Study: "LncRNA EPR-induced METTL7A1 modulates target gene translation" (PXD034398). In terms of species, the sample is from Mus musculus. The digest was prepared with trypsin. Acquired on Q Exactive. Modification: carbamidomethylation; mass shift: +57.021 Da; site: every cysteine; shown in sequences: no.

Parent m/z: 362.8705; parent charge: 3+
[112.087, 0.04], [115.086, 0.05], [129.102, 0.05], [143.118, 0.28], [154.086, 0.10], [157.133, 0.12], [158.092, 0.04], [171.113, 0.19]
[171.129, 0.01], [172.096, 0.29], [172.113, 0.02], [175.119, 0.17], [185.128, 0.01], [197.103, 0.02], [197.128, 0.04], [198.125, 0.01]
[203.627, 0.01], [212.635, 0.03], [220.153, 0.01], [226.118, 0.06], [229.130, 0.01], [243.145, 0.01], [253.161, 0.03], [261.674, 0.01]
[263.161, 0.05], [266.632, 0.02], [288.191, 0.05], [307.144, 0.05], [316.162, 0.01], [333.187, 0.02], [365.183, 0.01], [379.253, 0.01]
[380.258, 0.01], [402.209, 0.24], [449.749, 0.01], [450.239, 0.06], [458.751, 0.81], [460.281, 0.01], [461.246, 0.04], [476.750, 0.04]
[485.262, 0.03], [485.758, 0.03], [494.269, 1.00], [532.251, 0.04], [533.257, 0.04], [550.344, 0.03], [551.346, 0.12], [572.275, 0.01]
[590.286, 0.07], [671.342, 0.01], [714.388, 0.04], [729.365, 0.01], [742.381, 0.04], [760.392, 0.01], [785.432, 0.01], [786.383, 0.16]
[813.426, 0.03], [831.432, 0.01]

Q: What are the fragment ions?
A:
- imm(R-NH3), 112.087
- a2, 143.118
- internal-AL-CO, 157.133
- y1-NH3, 158.092
- b2, 171.113
- y1, 175.119
- internal-AL, 185.128
- y2-NH3, 229.130
- y3-NH3, 316.162
- y3, 333.187
- y6-NH3^2+, 365.183
- y7^2+, 402.209
- y8-H2O^2+, 449.749
- y8-NH3^2+, 450.239
- y8^2+, 458.751
- y4, 461.246
- y9-H2O^2+, 485.262
- y9-NH3^2+, 485.758
- y9^2+, 494.269
- y5-H2O, 572.275
- y5, 590.286
- y6-NH3, 729.365
- y7-NH3, 786.383

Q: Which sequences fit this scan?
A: VALGREQSAR (almost certain)

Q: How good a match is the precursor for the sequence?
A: The mass error is -4.1 ppm, as the calculated m/z is 362.8720.

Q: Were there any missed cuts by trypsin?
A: 1: after R5.

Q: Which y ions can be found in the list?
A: y1, y3, y4, y5, y7, y8 and y9.